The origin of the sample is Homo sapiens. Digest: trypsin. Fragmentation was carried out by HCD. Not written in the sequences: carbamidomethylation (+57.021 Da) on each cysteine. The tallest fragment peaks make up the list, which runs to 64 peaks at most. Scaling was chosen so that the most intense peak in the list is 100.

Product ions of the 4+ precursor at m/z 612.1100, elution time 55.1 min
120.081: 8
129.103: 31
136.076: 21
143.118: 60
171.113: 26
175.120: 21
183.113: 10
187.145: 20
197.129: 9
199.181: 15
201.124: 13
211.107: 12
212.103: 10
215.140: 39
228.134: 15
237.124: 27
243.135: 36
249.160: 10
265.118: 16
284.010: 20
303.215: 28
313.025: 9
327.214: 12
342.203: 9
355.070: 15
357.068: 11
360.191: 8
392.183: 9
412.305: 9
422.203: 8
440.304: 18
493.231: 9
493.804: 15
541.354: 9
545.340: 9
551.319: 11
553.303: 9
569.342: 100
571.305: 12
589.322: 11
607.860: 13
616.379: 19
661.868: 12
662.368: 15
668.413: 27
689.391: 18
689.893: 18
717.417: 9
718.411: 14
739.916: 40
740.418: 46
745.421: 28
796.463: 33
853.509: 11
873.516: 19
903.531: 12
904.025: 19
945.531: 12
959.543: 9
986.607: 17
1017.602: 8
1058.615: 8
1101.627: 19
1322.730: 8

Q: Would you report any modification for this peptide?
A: No.

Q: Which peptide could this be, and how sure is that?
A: {"AVIEVQTLITYIDLKEALEKR": "high"}

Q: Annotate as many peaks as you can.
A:
143.118: a2
740.418: y12(2+) 13C
739.916: y12(2+)
796.463: y13(2+)
745.421: y6
303.215: y2
171.113: b2
136.076: imm. Y
175.120: y1
616.379: y5
873.516: y7
904.025: y15(2+) 13C
1101.627: y9
689.893: y11(2+) 13C
689.391: y11(2+)
986.607: y8
493.804: y8(2+)
607.860: y10(2+)
903.531: y15(2+)
551.319: y9(2+)
493.231: int(TYID)
342.203: int(VIE)
545.340: y4
392.183: int(YID)